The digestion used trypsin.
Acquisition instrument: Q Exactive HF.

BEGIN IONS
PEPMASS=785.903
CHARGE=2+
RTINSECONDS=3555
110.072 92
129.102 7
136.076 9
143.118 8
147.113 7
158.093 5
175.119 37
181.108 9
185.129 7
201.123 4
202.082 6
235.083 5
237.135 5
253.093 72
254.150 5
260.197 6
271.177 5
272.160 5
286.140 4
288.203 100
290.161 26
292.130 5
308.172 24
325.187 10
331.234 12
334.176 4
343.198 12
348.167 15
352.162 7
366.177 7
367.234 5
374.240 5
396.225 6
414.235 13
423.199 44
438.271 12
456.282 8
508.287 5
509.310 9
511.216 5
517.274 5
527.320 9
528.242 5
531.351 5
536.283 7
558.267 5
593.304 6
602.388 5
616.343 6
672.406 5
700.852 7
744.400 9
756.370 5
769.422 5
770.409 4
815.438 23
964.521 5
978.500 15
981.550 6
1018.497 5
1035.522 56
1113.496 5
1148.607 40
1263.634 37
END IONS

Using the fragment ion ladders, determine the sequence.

With m/z 785.903 and charge 2+, the precursor has a neutral mass of 1569.791 Da.

y series, reading in from the C-terminus, initial value water plus a proton (19.018):
y1 175.119: +156.101 = R
y2 288.203: +113.084 = L/I
y4 517.274: +229.071 = maybe D + N; order not shown
y5 616.343: +99.069 = V
y6 744.400: +128.057 = Q
y7 815.438: +71.038 = A
y8 978.500: +163.062 = Y
y9 1035.522: +57.022 = G
y10 1148.607: +113.085 = L/I
y11 1263.634: +115.027 = D
Subtracting the last y ion from MH+: 307.16 = an unresolved gap

b series (read from the N-terminus; start 1.007, a proton):
b? 308.172: +307.165 = an unresolved gap
b? 423.199: +115.027 = D
b? 536.283: +113.084 = L/I
b? 593.304: +57.021 = G
b? 756.370: +163.066 = Y

These singly charged ions give only part of the sequence: [gap 307.165]DLGYAQV[gap 229.071]LR. Read L as L or I.

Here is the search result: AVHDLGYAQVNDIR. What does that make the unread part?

- AVH: calculated 307.164, observed 307.165
- ND: calculated 229.070, observed 229.071
Total: 1569.790 Da calculated, 1569.791 Da from the precursor.

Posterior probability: 0.99
Fragment assignments: 175.119: y1, 288.203: y2, 517.274: y4, 616.343: y5, 744.400: y6, 815.438: y7, 978.500: y8, 1035.522: y9, 1148.607: y10, 1263.634: y11, 700.852: y12^2+, 308.172: b3, 423.199: b4, 536.283: b5, 593.304: b6, 756.370: b7, 158.093: y1-NH3, 271.177: y2-NH3, 1018.497: y9-NH3, 290.161: b3-H2O, 143.118: a2, 508.287: a5, 237.135: VH internal, 253.093: HD internal, 286.140: DLG internal, 292.130: GYA internal, 334.176: LGY internal, 352.162: VHD internal, 366.177: HDL internal, 110.072: imm H, 136.076: imm Y